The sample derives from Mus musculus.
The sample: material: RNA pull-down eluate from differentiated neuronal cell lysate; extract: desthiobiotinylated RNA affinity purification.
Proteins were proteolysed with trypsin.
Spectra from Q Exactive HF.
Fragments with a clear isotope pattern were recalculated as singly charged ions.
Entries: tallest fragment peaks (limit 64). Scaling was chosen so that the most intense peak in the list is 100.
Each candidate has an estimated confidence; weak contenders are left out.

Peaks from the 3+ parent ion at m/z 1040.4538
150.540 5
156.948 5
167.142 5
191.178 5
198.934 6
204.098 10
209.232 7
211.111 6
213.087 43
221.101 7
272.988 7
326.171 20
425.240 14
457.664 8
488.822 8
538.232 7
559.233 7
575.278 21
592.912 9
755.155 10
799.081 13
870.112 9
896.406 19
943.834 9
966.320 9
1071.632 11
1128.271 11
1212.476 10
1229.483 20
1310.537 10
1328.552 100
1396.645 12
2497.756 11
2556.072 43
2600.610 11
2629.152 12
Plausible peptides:
1) APLATGEDDDDEVPDLVENFDEASKNEAN	60%
2) something unlisted	40%
Observed mass: 3118.340 Da
Ion assignments: y(2) +AN (204.098), y(5) +KNE (575.278), y(16)(2+) (896.406), b(12) (1229.483), b(13) +V (1328.552), b(13)-H2O (1310.537), internal-EVP (326.171), internal-VPDL (425.240)